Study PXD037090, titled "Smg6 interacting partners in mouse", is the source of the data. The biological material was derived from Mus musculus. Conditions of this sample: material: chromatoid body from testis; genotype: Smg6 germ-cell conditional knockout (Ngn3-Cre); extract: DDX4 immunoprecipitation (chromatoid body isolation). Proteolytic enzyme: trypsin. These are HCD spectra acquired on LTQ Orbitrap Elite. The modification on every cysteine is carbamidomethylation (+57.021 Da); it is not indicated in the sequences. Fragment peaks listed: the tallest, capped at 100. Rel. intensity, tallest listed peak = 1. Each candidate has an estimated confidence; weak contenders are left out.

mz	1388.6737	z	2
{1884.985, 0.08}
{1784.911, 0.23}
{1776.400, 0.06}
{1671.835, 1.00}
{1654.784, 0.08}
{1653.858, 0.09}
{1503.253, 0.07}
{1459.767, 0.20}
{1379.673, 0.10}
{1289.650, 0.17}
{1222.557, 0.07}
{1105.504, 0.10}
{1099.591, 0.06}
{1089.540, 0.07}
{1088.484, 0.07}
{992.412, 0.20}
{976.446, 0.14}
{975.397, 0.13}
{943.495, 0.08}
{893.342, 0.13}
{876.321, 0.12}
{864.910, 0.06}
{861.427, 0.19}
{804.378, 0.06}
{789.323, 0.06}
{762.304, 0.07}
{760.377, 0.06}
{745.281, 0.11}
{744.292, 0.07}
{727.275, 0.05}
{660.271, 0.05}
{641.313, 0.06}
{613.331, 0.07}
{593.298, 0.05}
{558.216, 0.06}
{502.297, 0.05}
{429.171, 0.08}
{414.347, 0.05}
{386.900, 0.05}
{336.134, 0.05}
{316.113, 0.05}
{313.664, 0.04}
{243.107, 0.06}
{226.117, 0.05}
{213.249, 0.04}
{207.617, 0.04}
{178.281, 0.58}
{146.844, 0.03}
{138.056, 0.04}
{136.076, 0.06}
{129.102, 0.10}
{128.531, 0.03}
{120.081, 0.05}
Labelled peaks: y4 = 502.30 | y6 = 760.38 | y7 = 861.43 | y8 = 976.45 | y9 = 1089.54 | y11 = 1289.65 | y13 = 1459.77 | y15 = 1671.84 | y16 = 1784.91 | b4 = 429.17 | b5 = 558.22 | b7 = 762.30 | b8 = 893.34 | b9 = 992.41 | b10 = 1105.50 | y1-H2O = 129.10 | y5-H2O = 613.33 | b7-H2O = 744.29 | b7-NH3 = 745.28 | b8-NH3 = 876.32 | b9-NH3 = 975.40 | parent-H2O(2+) = 1379.67 | int(NQ) = 243.11 | int(GFM) = 336.13 | imm(F) = 120.08
Match: ADNQEGFMVIPDGLSLLDTEEQNLK [confident]
Monoisotopic mass: 2775.3273 Da; Mass error: +2.0 ppm; Matched intensity: 63%; Order not fixed by the main ion series: A1-Q4, G6-F7, P11-D12, G13-L14, S15-L16, Q22-K25